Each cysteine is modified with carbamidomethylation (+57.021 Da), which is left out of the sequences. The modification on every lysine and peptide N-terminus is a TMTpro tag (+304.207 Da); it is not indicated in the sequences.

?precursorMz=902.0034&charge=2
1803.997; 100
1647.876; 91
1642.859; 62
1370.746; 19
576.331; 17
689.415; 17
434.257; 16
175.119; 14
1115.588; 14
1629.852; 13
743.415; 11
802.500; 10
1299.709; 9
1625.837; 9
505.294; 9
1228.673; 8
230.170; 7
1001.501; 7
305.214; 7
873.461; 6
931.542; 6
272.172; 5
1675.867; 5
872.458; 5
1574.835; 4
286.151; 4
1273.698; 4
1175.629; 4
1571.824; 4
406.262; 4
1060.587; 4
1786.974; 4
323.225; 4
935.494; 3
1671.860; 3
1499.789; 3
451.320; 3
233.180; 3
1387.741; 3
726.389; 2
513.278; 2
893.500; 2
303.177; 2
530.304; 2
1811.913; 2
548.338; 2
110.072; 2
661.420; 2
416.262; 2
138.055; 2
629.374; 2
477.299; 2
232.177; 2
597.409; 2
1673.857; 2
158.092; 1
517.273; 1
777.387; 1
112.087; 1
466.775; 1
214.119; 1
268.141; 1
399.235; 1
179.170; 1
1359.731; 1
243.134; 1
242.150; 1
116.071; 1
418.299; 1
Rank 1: EAAILEENVNIQR, probability 99%
Molecular formula: C71[13C]7H132N20[15N]2O26 | Theoretical neutral mass: 1801.9859 Da | Error: +3.5 ppm | Bond coverage: 12 of 12 | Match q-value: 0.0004 | Taxon: Python bivittatus | Observed mass: 1801.992 Da | Order taken from the database: none
Interpreted peaks:
- 112.087: imm. R-17
- 158.092: y1-17
- 175.119: y1
- 286.151: y2-17
- 303.177: y2
- 305.214: cleaved tag
- 399.235: y3-17
- 406.262: a1
- 416.262: y3
- 434.257: b1
- 477.299: a2
- 505.294: b2
- 513.278: y4-17
- 530.304: y4
- 548.338: a3
- 576.331: b3
- 629.374: y5
- 661.420: a4
- 689.415: b4
- 726.389: y6-17
- 743.415: y6
- 802.500: b5
- 872.458: y7
- 931.542: b6
- 1001.501: y8
- 1060.587: b7
- 1273.698: b9
- 1387.741: b10

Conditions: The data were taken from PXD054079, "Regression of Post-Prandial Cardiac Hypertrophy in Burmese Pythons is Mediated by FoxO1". The material is from Python bivittatus. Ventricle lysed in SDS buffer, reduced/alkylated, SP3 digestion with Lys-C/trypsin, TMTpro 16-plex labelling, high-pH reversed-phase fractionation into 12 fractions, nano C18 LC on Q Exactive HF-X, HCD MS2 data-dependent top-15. The sample: material: heart ventricle tissue; mixed: pooled feeding timepoints (TMT multiplex). Digest: trypsin. Data acquired on Q Exactive HF-X. Processing: isotope clusters collapsed and converted to charge 1; other peaks left as measured.